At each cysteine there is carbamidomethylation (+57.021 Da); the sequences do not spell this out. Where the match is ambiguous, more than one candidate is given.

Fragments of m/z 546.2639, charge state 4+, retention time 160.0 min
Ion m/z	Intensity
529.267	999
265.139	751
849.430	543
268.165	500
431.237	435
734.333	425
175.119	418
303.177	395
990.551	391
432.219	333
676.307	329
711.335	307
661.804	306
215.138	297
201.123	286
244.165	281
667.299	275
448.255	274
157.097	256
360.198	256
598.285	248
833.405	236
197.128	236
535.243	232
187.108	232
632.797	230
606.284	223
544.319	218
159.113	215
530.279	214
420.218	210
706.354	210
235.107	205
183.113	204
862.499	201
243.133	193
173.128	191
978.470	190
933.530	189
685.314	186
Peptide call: VDLDLAHHYMSSLGNPEQR
Chance of being right: 90%
Also possible: nothing close
Formula: C93H144N28O31S; Share of listed intensity explained: 33%; Observed mass: 2181.026 Da; Order taken from the database: V1-M10, L13-N15
Fragment annotation: y1 175.119; y2 303.177; y3 432.219; y4 529.267; y4^2 265.139; b10^2 598.285; b12^2 685.314; b11-18^2 632.797; b12-18^2 676.307; a2 187.108

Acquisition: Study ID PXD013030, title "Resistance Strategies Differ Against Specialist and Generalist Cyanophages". Sample conditions: organism: Synechococcus; treatment: uninfected. The digesting enzyme was trypsin. Tandem mass spectra were obtained on Q Exactive by means of HCD fragmentation.